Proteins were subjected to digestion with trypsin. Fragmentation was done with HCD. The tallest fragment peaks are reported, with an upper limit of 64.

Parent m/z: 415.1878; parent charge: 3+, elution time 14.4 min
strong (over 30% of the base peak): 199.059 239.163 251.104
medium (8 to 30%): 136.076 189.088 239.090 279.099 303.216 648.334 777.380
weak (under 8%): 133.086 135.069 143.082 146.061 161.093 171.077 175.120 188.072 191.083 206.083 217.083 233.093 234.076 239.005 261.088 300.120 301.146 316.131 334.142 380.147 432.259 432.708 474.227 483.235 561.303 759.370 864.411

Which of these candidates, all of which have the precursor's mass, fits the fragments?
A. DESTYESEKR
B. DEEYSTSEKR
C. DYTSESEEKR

Choice C, DYTSESEEKR. How many b and y ions match? 4 for A, 3 for B and 11 for C.

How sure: 99%
Marked peaks:
m/z 175.12: y1+
m/z 303.22: y2+
m/z 432.26: y3+
m/z 561.30: y4+
m/z 648.33: y5+
m/z 777.38: y6+
m/z 864.41: y7+
m/z 432.71: y7++
m/z 483.24: y8++
m/z 279.10: b2+
m/z 380.15: b3+
m/z 759.37: y6-H2O+
m/z 474.23: y8-H2O++
m/z 261.09: b2-H2O+
m/z 251.10: a2+
m/z 161.09: internal-TS-CO
m/z 171.08: internal-TS-H2O
m/z 189.09: internal-TS
m/z 217.08: internal-SE
m/z 136.08: imm. Y